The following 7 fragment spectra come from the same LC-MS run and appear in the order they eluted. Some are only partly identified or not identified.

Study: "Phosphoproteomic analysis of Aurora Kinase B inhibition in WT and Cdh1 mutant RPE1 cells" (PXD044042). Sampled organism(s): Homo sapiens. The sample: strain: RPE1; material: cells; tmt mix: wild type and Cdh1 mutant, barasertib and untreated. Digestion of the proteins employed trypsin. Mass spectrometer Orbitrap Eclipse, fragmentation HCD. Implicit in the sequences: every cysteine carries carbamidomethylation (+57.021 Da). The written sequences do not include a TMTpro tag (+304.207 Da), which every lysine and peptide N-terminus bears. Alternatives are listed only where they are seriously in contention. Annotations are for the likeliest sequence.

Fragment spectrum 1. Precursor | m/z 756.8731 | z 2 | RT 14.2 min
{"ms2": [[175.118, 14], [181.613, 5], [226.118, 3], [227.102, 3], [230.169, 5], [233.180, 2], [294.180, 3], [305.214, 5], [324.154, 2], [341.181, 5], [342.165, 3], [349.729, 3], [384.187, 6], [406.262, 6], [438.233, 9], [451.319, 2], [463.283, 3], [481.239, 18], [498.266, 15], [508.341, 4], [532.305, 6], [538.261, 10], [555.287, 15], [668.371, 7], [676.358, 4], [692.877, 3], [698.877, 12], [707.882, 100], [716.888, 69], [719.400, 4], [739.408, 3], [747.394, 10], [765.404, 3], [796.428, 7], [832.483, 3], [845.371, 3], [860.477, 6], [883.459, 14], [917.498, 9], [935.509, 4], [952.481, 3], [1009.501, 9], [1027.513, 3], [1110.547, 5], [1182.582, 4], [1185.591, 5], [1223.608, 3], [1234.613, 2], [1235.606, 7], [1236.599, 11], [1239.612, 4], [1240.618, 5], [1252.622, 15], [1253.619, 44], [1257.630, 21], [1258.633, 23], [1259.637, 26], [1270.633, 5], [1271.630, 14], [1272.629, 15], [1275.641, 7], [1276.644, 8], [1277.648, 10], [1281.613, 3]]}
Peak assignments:
y(1) 175.12
int. PE 227.10
tag ion 305.21
int. PPE 324.15
y(3)-NH3 384.19
b(1) 406.26
b(2) 463.28
y(4)-NH3 481.24
y(4) 498.27
b(3)-H3PO4 532.31
y(5)-NH3 538.26
y(5) 555.29
y(6) 668.37
b(5)-H3PO4 676.36
p-H3PO4++ 707.88
y(7) 739.41
b(6)-H3PO4 747.39
y(8) 796.43
b(6) 845.37
b(7)-H3PO4 860.48
y(9) 883.46
b(8)-H3PO4 917.50
y(10)-H3PO4 952.48
y(11)-H3PO4 1009.50
Likeliest peptide: TGS[Phospho]SGALGPPER (almost certain, 98%)
Cleavages seen: 9 of 11

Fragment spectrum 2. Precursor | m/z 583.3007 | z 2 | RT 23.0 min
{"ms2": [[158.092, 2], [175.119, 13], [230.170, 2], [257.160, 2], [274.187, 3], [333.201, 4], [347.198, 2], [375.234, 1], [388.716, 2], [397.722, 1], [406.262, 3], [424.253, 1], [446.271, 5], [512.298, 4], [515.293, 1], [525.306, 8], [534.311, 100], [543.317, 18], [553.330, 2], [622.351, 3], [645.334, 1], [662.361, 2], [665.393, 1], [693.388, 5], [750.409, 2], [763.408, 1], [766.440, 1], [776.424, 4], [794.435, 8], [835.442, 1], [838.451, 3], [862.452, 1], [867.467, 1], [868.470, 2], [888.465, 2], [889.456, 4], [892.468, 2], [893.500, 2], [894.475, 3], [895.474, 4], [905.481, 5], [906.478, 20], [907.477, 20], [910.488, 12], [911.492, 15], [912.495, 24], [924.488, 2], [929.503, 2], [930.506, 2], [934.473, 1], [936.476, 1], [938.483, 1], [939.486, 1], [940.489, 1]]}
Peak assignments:
y(1)-NH3 158.09
y(1) 175.12
y(2)-NH3 257.16
y(2) 274.19
y(3) 375.23
b(1) 406.26
y(4) 446.27
y(5)-H3PO4 515.29
p-H3PO4++ 534.31
b(2) 553.33
b(3)-H3PO4 622.35
y(6)-H3PO4 662.36
b(4)-H3PO4 693.39
b(5)-H3PO4 794.44
b(6)-H3PO4 893.50
Likeliest peptide: TFS[Phospho]ATVR (almost certain, 99%)
Cleavages seen: 6 of 6

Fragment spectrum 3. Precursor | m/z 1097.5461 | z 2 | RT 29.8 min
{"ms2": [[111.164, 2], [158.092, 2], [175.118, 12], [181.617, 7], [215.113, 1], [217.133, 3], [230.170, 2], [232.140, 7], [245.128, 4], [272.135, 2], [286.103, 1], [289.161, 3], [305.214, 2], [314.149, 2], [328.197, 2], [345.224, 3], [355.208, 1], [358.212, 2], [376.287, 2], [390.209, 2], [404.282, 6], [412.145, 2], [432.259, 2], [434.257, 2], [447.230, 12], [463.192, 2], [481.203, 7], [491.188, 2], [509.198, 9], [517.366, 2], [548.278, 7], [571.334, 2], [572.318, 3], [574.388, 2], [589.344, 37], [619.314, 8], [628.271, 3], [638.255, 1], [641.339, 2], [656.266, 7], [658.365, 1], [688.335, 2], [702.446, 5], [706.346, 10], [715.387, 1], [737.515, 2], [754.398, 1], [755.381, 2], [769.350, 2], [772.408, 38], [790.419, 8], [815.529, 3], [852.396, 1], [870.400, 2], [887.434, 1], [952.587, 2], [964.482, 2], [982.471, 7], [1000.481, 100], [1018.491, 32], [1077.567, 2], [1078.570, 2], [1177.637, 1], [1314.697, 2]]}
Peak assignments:
y(1)-NH3 158.09
y(1) 175.12
tag ion 305.21
y(3)-NH3 358.21
y(4) 432.26
b(1) 434.26
y(9) 964.48
y(10) 1077.57
y(10) iso1 1078.57
Likeliest peptide: EEGCTHVIVTTACGSLR (more likely than not, 75%)

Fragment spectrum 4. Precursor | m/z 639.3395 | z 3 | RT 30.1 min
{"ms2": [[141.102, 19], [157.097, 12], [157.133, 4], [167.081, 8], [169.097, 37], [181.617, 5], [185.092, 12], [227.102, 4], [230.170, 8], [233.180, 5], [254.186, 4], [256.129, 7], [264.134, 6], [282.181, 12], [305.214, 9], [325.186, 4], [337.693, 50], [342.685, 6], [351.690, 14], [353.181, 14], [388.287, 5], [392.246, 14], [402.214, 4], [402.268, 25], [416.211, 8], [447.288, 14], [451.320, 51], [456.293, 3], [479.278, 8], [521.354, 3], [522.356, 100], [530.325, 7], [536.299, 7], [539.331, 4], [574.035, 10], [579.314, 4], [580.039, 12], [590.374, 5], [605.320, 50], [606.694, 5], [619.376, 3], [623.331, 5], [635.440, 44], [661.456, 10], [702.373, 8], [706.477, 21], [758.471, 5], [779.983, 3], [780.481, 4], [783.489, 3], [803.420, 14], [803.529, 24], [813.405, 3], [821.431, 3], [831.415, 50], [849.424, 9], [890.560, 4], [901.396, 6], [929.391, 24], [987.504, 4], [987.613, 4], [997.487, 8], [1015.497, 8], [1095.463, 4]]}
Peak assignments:
int. PA-CO 141.10
int. PS-CO 157.10
int. PS-H2O 167.08
int. PA 169.10
int. PS 185.09
int. PE 227.10
int. SPA 256.13
int. PAI 282.18
tag ion 305.21
int. PSPA 353.18
b(1) 392.25
y(5)++ 402.27
y(1) 451.32
b(2) 479.28
y(2) 522.36
b(3) 536.30
b(4)-H3PO4 605.32
y(3) 635.44
b(5)-H3PO4 702.37
y(4) 706.48
y(5) 803.53
b(6)-H3PO4 831.42
y(6) 890.56
a(6) 901.40
b(6) 929.39
y(7) 987.61
b(8)-H3PO4 1015.50
b(8)-H2O 1095.46
Likeliest peptide: SSGS[Phospho]PEPSPAIAK (almost certain, 99%)
Cleavages seen: 10 of 12

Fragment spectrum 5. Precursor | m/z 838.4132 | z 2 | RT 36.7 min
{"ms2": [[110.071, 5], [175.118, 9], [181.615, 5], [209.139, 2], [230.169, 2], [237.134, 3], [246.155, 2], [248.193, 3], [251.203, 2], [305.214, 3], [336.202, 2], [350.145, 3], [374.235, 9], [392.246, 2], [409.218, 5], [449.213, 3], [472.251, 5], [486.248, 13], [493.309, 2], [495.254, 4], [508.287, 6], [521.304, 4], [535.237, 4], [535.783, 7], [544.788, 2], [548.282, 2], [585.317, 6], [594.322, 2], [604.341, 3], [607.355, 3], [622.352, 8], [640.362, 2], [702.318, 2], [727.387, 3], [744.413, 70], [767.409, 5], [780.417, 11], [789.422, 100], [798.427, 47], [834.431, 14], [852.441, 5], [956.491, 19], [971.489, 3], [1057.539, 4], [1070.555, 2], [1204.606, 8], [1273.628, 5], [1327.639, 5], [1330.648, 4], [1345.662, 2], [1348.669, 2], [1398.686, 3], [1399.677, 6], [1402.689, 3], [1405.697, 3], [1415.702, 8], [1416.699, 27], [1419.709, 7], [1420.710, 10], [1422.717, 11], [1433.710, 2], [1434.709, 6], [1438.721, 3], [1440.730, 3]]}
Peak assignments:
H immonium 110.07
y(1) 175.12
int. HV-CO 209.14
int. HV 237.13
y(2) 246.16
tag ion 305.21
int. HVV 336.20
int. PDH 350.15
y(3) 409.22
int. PDHV 449.21
b(6)-H3PO4++ 486.25
y(4) 508.29
b(2)-H3PO4 521.30
b(6)++ 535.24
b(7)-H3PO4++ 535.78
int. PDHVV 548.28
b(8)-H3PO4++ 585.32
y(5) 607.36
b(3)-H3PO4 622.35
b(3)-H2O 702.32
y(6)-NH3 727.39
y(6) 744.41
p-H3PO4++ 789.42
b(5)-H3PO4 834.43
y(8) 956.49
b(6)-H3PO4 971.49
y(9) 1057.54
b(7)-H3PO4 1070.56
y(10) 1204.61
Likeliest peptide: S[Phospho]FTPDHVVYAR (almost certain, 99%)
Cleavages seen: 9 of 10

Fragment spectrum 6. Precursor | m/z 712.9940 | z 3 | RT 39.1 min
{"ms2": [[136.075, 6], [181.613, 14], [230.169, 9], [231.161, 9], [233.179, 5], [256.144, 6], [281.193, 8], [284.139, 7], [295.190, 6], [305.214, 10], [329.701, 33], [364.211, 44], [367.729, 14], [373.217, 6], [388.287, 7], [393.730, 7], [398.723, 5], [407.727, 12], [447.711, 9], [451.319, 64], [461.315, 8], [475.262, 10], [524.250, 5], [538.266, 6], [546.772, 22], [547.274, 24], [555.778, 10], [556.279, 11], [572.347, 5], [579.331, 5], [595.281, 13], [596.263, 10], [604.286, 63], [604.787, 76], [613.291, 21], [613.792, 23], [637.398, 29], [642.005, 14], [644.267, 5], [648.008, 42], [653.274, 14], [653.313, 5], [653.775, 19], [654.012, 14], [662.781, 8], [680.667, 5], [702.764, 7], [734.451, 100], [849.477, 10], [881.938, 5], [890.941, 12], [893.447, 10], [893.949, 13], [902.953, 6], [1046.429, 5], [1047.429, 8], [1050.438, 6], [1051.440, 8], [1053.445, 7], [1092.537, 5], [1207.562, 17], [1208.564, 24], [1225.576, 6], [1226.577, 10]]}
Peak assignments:
Y immonium 136.08
b(1)++ 231.16
b(2)++ 295.19
tag ion 305.21
b(3)-H3PO4++ 329.70
y(3)++ 367.73
b(4)-H3PO4++ 373.22
y(1) 451.32
b(1) 461.32
b(2)-NH3 572.35
y(2) 637.40
b(8)-H3PO4++ 653.27
b(8)-H3PO4++ iso1 653.78
y(3) 734.45
y(4) 849.48
Likeliest peptide: RQS[Phospho]SSY[Phospho]DDPWK (about even, 45%); else RQS[Phospho]SS[Phospho]YDDPWK (about even, 40%); else RQS[Phospho]S[Phospho]SYDDPWK (less likely, 5%)

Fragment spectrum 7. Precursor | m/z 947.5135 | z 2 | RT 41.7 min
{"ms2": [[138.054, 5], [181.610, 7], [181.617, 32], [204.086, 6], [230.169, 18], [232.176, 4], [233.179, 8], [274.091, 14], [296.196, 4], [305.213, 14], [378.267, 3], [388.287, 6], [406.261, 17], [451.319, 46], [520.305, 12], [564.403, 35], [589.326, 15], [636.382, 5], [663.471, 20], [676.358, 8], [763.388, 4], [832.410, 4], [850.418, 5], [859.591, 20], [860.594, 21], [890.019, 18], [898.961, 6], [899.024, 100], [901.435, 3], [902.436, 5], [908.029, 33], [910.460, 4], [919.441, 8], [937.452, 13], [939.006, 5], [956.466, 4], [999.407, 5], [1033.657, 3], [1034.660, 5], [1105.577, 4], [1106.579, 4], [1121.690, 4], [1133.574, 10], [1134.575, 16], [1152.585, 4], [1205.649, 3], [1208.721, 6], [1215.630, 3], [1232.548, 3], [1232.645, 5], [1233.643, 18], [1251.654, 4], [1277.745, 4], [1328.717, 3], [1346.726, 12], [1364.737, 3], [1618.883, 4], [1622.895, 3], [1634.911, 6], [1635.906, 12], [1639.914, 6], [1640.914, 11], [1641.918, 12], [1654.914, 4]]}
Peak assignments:
int. PVV 296.20
tag ion 305.21
a(1) 378.27
b(1) 406.26
y(1) 451.32
b(2) 520.31
y(2) 564.40
b(3)-H3PO4 589.33
y(3) 663.47
b(4)-H3PO4 676.36
b(5)-H3PO4 763.39
b(6)-H3PO4 850.42
y(5) 859.59
y(5) iso1 860.59
b(7)-H3PO4 937.45
p-NH3++ 939.01
y(7) 1033.66
b(9)-H3PO4 1133.57
b(10)-H3PO4 1232.65
Likeliest peptide: TNS[Phospho]SSSSPVVLK (more likely than not, 75%); else TNSS[Phospho]SSSPVVLK (less likely, 15%); else TNSSS[Phospho]SSPVVLK (less likely, 10%)